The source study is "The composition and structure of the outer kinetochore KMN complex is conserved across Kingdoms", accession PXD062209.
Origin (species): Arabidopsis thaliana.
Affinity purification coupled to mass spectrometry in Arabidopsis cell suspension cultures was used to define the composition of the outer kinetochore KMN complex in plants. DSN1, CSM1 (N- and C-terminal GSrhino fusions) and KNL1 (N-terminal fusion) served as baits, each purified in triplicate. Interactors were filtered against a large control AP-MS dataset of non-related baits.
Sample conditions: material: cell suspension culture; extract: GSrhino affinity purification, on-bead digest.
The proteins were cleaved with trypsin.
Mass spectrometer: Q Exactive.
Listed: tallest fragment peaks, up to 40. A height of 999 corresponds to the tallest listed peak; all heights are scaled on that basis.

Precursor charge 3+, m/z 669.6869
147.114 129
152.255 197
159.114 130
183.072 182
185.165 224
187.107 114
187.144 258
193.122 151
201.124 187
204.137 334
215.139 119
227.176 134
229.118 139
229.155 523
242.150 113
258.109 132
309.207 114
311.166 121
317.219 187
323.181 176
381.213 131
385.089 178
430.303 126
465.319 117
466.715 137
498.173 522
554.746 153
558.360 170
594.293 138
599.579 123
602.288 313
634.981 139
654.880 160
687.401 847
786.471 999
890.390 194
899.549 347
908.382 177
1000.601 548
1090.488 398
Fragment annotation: y(1) (147.114); y(2) (204.137); y(3) (317.219); y(3)++ (159.114); y(4) (430.303); y(5) (558.360); y(6) (687.401); y(7) (786.471); y(8) (899.549); y(9) (1000.601); b(9) (908.382); y(2)-NH3 (187.107); b(11)-H2O (1090.488); int(TL-CO) (187.144); int(VT) (201.124); int(TL) (215.139); int(LL) (227.176); int(VE) (229.118); int(QL) (242.150); int(EQ) (258.109)
Call: GPGTTMEFSVTLVEQLLGK
Match confidence: 99%
Also possible: none found
Mods: none
Monoisotopic mass: 2006.0394 Da
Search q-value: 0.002
Order not fixed by the main ion series: G1-S9